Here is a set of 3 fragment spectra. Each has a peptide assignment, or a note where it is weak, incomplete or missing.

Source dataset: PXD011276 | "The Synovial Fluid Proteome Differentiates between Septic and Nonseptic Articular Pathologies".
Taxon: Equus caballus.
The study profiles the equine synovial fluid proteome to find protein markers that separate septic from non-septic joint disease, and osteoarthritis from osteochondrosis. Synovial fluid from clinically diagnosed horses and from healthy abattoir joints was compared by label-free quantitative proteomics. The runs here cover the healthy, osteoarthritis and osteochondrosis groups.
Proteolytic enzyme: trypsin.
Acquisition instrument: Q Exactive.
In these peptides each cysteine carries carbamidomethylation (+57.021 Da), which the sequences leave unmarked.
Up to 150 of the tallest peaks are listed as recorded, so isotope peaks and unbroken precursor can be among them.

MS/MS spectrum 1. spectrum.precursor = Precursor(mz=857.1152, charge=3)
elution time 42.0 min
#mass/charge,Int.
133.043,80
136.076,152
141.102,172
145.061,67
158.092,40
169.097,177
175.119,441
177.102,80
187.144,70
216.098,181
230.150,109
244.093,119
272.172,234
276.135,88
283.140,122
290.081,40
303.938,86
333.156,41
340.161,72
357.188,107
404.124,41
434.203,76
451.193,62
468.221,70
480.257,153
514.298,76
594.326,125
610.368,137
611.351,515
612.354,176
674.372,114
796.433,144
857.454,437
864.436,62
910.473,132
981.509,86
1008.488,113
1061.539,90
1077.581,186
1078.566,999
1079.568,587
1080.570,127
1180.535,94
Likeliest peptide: TKTETITGFQVDAVPANGQPPIQ[+0.9840]R, very likely, 85%
Explained peaks: 175.119 y1, 514.298 y4, 611.351 y5, 796.433 y7, 910.473 y8, 981.509 y9, 1078.566 y10, 230.150 b2, 674.372 b6, 158.092 y1-NH3, 594.326 y5-NH3, 1061.539 y10-NH3, 141.102 int. PA-CO, 169.097 int. PA, 276.135 int. FQ, 283.140 int. PAN, 333.156 int. GFQ, 340.161 int. PANG, 434.203 int. TGFQ, 468.221 int. PANGQ, 612.354 y5 isotope, 1079.568 y10 isotope, 1080.570 y10 2nd isotope

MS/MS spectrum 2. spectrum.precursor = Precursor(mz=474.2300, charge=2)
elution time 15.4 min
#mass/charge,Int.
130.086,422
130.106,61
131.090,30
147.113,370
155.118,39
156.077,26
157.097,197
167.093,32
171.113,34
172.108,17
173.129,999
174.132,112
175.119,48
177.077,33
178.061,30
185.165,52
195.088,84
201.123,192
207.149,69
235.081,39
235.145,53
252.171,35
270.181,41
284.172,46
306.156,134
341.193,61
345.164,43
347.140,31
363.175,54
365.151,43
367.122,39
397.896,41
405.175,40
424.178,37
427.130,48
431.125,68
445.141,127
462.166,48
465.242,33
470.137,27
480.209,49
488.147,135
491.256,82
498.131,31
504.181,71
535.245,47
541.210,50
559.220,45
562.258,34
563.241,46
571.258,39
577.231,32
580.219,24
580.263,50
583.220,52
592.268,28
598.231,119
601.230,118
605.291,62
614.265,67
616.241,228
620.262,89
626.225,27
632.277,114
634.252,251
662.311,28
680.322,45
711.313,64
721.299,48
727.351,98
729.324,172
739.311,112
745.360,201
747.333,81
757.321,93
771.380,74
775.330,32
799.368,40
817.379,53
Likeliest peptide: TVIGPDGHK, carrying an aluminium ion in place of three protons (+23.958 Da) at an undetermined site, very likely, 90%
Explained peaks: 147.113 y1, 284.172 y2, 341.193 y3, 577.231 y5, 634.252 y6, 747.333 y7, 201.123 b2, 130.086 y1-NH3, 462.166 y4-H2O, 559.220 y5-H2O, 616.241 y6-H2O, 729.324 y7-H2O, 173.129 a2, 167.093 int. GH-CO, 171.113 int. IG, 195.088 int. GH, 270.181 int. VIG, 431.125 int. PD[+23.9581]GH, 131.090 y1-NH3 isotope, 174.132 a2 isotope

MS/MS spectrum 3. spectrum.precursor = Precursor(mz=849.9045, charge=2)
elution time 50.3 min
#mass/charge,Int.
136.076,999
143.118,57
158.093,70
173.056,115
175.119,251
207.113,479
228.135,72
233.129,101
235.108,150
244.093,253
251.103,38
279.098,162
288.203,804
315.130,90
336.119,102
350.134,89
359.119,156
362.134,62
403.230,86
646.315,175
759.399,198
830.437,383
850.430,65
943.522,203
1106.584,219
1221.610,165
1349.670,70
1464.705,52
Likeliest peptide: AYDGADYIALNEDLR, toss-up, 50%; AYDGADYLALNEDLR, toss-up, 50%
These differ only by I and L, which have the same mass.
Explained peaks, assuming the first: 175.119 y1, 288.203 y2, 403.230 y3, 646.315 y5, 759.399 y6, 830.437 y7, 943.522 y8, 1106.584 y9, 1221.610 y10, 1349.670 y12, 1464.705 y13, 235.108 b2, 350.134 b3, 158.093 y1-NH3, 207.113 a2, 173.056 int. DG, 228.135 int. LN, 244.093 int. NE, 251.103 int. YD-CO, 279.098 int. YD, 336.119 int. YDG, 359.119 int. NED, 136.076 Imm-Y